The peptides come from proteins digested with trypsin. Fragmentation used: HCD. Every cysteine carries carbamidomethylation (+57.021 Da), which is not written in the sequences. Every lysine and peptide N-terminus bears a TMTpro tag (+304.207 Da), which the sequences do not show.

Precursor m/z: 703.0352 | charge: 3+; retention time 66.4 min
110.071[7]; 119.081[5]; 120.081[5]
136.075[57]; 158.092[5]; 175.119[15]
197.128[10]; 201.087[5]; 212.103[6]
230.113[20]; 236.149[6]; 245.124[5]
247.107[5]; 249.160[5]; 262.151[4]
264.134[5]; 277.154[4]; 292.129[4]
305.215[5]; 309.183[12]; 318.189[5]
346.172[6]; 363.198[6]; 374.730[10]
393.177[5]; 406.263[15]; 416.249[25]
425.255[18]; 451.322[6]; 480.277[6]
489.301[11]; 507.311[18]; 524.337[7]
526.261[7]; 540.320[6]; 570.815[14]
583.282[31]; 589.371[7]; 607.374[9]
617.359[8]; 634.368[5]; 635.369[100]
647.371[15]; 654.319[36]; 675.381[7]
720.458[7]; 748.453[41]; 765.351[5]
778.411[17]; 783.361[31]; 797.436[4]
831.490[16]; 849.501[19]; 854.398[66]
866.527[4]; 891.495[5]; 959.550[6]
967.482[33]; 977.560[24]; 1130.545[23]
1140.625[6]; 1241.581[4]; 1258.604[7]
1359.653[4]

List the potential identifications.
* TTQITQYLAEAGYTSR | confident, 99%

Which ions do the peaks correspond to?
- 136.075: Imm-Y
- 158.092: y1-NH3
- 175.119: y1
- 201.087: int(AE)
- 212.103: int(TQ-H2O)
- 230.113: int(TQ)
- 245.124: y2-NH3
- 249.160: int(YL-CO)
- 262.151: y2
- 264.134: int(QY-CO)
- 277.154: int(YL)
- 292.129: int(QY)
- 305.215: tag ion
- 346.172: y3-NH3
- 363.198: y3
- 393.177: int(TQY)
- 406.263: b1
- 489.301: b2-H2O
- 507.311: b2
- 526.261: y4
- 583.282: y5
- 607.374: a3
- 617.359: b3-H2O
- 635.369: b3
- 654.319: y6
- 720.458: a4
- 748.453: b4
- 765.351: y7-H2O
- 783.361: y7
- 831.490: b5-H2O
- 849.501: b5
- 854.398: y8
- 959.550: b6-H2O
- 967.482: y9
- 977.560: b6
- 1130.545: y10
- 1140.625: b7
- 1241.581: y11-NH3
- 1258.604: y11
- 1359.653: y12

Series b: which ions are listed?
b1, b2, b3, b4, b5, b6 and b7.

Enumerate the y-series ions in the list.
y1, y2, y3, y4, y5, y6, y7, y8, y9, y10, y11 and y12.